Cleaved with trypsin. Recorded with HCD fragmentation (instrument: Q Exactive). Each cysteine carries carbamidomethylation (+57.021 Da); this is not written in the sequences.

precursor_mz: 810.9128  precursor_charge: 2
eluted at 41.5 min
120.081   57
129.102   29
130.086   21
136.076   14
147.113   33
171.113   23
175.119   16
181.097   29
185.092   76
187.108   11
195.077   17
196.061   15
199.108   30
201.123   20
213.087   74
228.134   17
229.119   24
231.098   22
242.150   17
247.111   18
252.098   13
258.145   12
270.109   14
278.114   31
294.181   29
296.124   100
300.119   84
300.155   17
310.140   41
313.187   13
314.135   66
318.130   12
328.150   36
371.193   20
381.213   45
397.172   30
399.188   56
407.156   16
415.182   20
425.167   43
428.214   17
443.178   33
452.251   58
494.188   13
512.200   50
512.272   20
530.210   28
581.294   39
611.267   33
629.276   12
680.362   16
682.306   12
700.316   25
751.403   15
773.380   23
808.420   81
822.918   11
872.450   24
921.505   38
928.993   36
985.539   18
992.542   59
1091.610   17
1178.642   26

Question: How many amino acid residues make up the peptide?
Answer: Its length is 16 residues.

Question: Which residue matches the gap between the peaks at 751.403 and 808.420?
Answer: With a residue mass of 57.021, glycine (G) matches the gap of 57.017.

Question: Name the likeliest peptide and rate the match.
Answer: {"DPTESVAIGAVEASFK": "firm"}

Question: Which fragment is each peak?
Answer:
- immonium F, 120.081
- y1-H2O, 129.102
- y1-NH3, 130.086
- y1, 147.113
- int(VA), 171.113
- int(PT-H2O), 181.097
- a2, 185.092
- int(SV), 187.108
- b2-H2O, 195.077
- int(PT), 199.108
- int(VE-CO), 201.123
- b2, 213.087
- int(GAV), 228.134
- int(VE), 229.119
- int(TE), 231.098
- int(AIG), 242.150
- int(SVA), 258.145
- y2, 294.181
- b3-H2O, 296.124
- int(TES-H2O), 300.119
- int(AVE), 300.155
- int(PTE-H2O), 310.140
- int(AIGA), 313.187
- b3, 314.135
- int(TES), 318.130
- int(PTE), 328.150
- int(AVEA), 371.193
- y3, 381.213
- a4, 415.182
- b4-H2O, 425.167
- b4, 443.178
- y4, 452.251
- b5-H2O, 512.200
- b5, 530.210
- y5, 581.294
- b6-H2O, 611.267
- b6, 629.276
- y6, 680.362
- b7-H2O, 682.306
- b7, 700.316
- y7, 751.403
- y8, 808.420
- y9, 921.505
- y10, 992.542
- y11, 1091.610
- y12, 1178.642

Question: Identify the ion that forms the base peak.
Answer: The signal at m/z 296.124 corresponds to b3-H2O, namely the first 3 residues (DPT), charge 1+ after loss of water.

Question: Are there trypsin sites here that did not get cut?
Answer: Zero.